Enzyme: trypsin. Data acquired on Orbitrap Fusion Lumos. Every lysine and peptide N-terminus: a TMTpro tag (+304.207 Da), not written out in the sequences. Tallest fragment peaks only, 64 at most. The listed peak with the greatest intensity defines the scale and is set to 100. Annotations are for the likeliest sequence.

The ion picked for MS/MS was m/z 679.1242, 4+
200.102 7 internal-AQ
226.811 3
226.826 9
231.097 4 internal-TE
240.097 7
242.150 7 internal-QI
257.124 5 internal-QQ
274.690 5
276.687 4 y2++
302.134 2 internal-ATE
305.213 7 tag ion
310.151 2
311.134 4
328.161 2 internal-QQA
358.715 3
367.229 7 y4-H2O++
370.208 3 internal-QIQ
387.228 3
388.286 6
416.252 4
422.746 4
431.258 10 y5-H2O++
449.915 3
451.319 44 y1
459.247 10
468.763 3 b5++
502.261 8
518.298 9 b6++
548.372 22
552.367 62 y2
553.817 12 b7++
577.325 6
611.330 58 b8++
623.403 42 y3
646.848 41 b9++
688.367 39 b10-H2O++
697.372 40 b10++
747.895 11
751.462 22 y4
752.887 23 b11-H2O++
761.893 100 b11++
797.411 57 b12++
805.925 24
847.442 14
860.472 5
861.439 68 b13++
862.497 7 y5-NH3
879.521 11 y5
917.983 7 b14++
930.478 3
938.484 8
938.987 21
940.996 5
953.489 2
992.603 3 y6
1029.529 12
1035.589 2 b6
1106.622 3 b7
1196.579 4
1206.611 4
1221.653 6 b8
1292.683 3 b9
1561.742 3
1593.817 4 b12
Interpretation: RYTPNVADATEAQIQQATK
Chance of being right: 99%
Modified residues: only the fixed ones
Formula: C105[13C]14H195N29[15N]4O38
Calculated mass: 2712.4692 Da
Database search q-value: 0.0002
Measured neutral mass: 2712.468 Da
Order not fixed by the main ion series: R1-N5